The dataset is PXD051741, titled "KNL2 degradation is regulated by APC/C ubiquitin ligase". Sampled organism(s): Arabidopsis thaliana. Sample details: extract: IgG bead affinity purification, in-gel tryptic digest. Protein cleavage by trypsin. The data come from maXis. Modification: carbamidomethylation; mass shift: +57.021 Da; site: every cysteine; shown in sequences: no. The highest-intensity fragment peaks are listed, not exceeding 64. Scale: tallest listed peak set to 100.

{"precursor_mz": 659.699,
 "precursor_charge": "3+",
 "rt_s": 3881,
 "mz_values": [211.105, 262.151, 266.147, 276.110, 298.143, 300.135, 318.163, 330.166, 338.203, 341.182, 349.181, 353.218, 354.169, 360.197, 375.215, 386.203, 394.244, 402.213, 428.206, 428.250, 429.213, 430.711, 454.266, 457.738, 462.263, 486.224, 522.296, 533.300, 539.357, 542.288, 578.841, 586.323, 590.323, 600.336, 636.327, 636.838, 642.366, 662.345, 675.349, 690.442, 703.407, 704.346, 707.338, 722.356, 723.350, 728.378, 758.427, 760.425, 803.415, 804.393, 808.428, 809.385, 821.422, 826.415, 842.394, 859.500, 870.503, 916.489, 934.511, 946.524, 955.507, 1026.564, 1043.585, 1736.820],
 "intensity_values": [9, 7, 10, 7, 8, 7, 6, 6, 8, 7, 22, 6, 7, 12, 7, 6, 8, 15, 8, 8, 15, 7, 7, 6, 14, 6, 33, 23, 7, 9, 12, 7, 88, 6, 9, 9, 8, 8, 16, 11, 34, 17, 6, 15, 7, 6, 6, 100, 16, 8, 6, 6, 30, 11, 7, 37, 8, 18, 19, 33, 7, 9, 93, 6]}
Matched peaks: y8+ at 760.425, y11+ at 1043.585, y6+ at 590.323, y9+ at 859.500, y7+ at 703.407, y11++ at 522.296, y10+ at 946.524, b7+ at 821.422, y5+ at 533.300, y3+ at 349.181, b8+ at 934.511, b8-H2O+ at 916.489, b6-H2O+ at 704.346, b7-H2O+ at 803.415, b6+ at 722.356, y4+ at 462.263, y12++ at 578.841, b3+ at 360.197, y11-NH3+ at 1026.564, b7-NH3+ at 804.393, internal-QSVL at 428.250, b8-CH4SO+ at 870.503, internal-PSVG at 341.182, internal-PSVGI at 454.266, y2+ at 262.151
Best hit: LM[Oxidation]VFQSVLPSVGIGALSSR 0.99
Molecular formula: C88H149N23O26S
Calculated monoisotopic mass: 1976.0765 Da
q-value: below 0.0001
Residues the ladder does not order: L1-V3, F4-S6, S18-R19